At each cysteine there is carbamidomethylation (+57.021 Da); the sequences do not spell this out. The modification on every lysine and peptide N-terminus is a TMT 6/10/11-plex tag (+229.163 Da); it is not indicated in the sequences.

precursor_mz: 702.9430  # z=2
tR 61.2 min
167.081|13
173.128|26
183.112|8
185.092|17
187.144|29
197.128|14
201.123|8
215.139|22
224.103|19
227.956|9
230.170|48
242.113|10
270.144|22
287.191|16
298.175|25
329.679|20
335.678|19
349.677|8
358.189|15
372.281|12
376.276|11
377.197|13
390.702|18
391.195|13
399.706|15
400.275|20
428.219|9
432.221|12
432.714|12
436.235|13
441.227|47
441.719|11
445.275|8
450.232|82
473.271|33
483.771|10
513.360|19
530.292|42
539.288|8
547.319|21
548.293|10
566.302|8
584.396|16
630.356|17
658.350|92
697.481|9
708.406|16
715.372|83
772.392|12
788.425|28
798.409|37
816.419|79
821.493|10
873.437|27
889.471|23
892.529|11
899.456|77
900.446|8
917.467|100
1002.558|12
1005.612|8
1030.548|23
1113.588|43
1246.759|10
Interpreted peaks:
230.170 intact tag
287.191 b1
372.281 a2
376.276 y1
400.275 b2
513.360 b3
584.396 b4
697.481 b5
708.406 y5
821.493 y6
892.529 y7
1005.612 y8
First choice: GIIALSGTSK
Est. probability: 90%
Formula: C57[13C]8H115N13[15N]2O18
Calculated monoisotopic mass: 1403.8754 Da
Share of listed intensity explained: 13%
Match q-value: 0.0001
Neutral mass: 1403.871 Da
Order not shown by the fragments: S6-S9

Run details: In terms of species, the sample is from Drosophila melanogaster. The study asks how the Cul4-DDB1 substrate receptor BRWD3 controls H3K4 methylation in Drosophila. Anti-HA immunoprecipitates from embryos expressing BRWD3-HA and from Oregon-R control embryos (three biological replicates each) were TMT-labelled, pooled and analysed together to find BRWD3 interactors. Proteins were proteolysed with trypsin. Which instrument and fragmentation? Orbitrap Fusion and HCD.